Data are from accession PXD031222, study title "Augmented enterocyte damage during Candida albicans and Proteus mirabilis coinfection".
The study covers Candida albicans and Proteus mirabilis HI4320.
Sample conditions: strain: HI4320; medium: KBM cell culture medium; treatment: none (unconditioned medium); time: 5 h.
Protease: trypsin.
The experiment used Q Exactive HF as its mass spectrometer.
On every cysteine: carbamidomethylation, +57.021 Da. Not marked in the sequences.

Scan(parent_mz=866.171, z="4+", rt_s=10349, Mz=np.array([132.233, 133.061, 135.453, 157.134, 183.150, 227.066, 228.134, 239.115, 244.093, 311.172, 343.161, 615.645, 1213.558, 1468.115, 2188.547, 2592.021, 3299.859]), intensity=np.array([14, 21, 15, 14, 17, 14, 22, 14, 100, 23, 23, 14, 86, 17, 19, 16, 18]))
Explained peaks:
  1213.558 y10
  244.093 b2 +DQ
  343.161 b3 +V
  227.066 b2-NH3
  228.134 int QV
Rank 1: DQVQYMDVSTQQVVSVGASLIPFLEHDDANR - 60% / something unlisted - 40%
Neutral mass: 3460.655 Da